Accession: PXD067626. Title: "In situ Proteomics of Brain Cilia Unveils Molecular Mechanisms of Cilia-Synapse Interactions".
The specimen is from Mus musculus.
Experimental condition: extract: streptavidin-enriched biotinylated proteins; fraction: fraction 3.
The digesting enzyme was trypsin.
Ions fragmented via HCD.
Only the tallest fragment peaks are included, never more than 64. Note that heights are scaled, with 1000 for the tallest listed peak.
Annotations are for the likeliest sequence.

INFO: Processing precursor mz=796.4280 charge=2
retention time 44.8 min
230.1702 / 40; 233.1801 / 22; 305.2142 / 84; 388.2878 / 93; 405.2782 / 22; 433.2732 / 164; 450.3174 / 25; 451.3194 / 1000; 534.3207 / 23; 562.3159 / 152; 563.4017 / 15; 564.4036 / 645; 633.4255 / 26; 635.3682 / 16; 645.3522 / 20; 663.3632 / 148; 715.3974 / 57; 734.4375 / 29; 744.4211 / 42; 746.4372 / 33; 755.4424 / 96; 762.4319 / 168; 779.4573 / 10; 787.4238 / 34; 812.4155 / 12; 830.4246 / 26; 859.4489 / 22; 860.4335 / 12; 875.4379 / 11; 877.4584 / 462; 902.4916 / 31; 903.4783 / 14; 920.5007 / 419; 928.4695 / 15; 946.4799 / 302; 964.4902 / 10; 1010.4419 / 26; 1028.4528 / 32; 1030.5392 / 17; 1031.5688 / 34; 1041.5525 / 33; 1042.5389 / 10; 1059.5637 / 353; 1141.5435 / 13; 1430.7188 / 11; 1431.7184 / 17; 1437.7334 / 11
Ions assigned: 451.3194 is y1, 564.4036 is y2, 877.4584 is b5, 762.4319 is b4, 433.2732 is b1, 562.3159 is b2, 663.3632 is b3, 305.2142 is cleaved tag, 715.3974 is y3, 744.4211 is b4-H2O, 787.4238 is p-H2O++, 1028.4528 is b6, 734.4375 is a4, 830.4246 is y4, 1010.4419 is b6-H2O, 534.3207 is a2, 859.4489 is b5-H2O, 405.2782 is a1, 645.3522 is b3-H2O, 1030.5392 is y6, 635.3682 is a3, 1141.5435 is b7, 812.4155 is y4-H2O, 860.4335 is b5-NH3
Putative peptide: (+304.21)-QETVDC(+47.98)LK(+304.21)
Probability correct: 90%
Not ruled out: none found
Calculated mass: 1590.8420 Da; Precursor mass error: -0.4 ppm; Cleavages seen: 7 of 7